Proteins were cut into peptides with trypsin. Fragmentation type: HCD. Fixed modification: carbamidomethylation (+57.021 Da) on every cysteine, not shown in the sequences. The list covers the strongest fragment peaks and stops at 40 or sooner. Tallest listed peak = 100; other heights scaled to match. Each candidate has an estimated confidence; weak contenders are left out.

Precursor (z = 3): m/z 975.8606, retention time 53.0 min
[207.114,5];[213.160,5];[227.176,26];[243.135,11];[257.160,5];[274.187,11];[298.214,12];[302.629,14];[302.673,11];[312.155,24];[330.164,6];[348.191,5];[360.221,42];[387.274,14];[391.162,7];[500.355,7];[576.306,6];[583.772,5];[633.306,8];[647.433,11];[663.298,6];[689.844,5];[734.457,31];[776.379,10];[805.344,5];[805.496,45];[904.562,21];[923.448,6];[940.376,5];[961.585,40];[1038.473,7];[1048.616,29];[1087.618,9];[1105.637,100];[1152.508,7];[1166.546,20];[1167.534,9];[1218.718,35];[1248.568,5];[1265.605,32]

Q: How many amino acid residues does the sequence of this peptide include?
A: 27 residues.

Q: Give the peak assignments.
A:
ion	m/z
VL internal	213.16
b2	227.18
LE internal	243.14
y2-NH3	257.16
y2	274.19
b3	298.21
LES-H2O internal	312.16
LES internal	330.16
LAY internal	348.19
y3	387.27
FDQ internal	391.16
y4	500.36
b5	576.31
y5	647.43
y6	734.46
b7	776.38
y7	805.50
y8	904.56
b8	923.45
y9	961.59
b9	1038.47
y10	1048.62
y11-H2O	1087.62
y11	1105.64
b10	1166.55
y12	1218.72
b11-NH3	1248.57
b11	1265.61

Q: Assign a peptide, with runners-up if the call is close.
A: LLAYDAEFDQVLESLLGSGVASFLIVR
P(correct): 99%